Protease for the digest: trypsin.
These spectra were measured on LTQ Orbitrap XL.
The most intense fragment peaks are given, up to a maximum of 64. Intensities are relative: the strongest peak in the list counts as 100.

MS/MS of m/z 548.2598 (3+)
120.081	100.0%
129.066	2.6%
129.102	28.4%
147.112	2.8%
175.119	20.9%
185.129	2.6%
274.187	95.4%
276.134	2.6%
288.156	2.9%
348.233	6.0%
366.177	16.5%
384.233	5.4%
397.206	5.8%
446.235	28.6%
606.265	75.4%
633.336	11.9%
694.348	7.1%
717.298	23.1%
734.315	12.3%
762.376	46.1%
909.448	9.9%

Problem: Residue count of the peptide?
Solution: The peptide is 14 residues long.

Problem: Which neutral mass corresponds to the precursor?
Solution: 1641.758 Da, which is the difference m/z − 1.00728 multiplied by 3.

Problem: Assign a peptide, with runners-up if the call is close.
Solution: LDHPGLEFQC(cam)GDVR
Confidence in the match: 99%

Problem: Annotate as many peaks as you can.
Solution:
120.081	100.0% [immonium F]
129.066	2.6% [?]
129.102	28.4% [?]
147.112	2.8% [?]
175.119	20.9% [y1]
185.129	2.6% [?]
274.187	95.4% [y2]
276.134	2.6% [internal-FQ]
288.156	2.9% [?]
348.233	6.0% [?]
366.177	16.5% [b3]
384.233	5.4% [?]
397.206	5.8% [internal-PGLE]
446.235	28.6% [y4]
606.265	75.4% [y5]
633.336	11.9% [b6]
694.348	7.1% [?]
717.298	23.1% [y6-NH3]
734.315	12.3% [?]
762.376	46.1% [b7]
909.448	9.9% [b8]

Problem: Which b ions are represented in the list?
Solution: b3, b6, b7 and b8.

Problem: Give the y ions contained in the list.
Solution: y1, y2, y4 and y5.

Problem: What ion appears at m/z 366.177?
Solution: At m/z 366.177 the ion is b3, which denotes the first 3 residues (LDH), charge 1+.

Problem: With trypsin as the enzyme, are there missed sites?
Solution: No missed sites.